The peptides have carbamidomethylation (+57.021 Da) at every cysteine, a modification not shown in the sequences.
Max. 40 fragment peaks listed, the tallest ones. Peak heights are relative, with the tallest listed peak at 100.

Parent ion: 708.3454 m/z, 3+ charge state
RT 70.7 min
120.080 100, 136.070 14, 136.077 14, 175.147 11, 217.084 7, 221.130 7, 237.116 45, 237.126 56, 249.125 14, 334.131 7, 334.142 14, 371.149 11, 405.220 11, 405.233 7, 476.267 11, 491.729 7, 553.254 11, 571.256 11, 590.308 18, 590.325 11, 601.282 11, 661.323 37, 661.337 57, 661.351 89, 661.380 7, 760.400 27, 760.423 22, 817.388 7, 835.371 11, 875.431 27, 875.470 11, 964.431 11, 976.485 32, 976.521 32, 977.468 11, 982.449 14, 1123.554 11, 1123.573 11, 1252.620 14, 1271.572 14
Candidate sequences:
* TYSIDTATFFTDVANAMVR - 90%
PTMs: none
Theoretical neutral mass: 2122.0041 Da
Error: +4.8 ppm
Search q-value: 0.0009
Source protein: peroxidase (Q6V7W6)
Residues: 215-233
Measured neutral mass: 2122.014 Da
Order not fixed by the main ion series: T1-F9, M17-R19
Identified fragments: 120.080 = imm(F), 661.351 = y6, 237.126 = a2, 976.485 = y9, 875.431 = y8, 760.423 = y7, 590.308 = y5, 136.077 = imm(Y), 249.125 = TF internal, 334.142 = b3-H2O, 982.449 = b9-H2O, 1252.620 = y11-H2O, 476.267 = y4, 835.371 = b8-H2O, 1123.554 = y10, 217.084 = DT internal, 221.130 = TF-CO internal, 405.233 = y3

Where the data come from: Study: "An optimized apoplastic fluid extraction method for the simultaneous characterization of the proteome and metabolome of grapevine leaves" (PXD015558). In terms of species, the sample is from Vitis vinifera. The sample: material: leaf apoplastic fluid; extract: apoplastic proteins, methanol/ammonium acetate precipitated, in-gel trypsin digest. Protease for the digest: trypsin. Which instrument? TripleTOF 6600.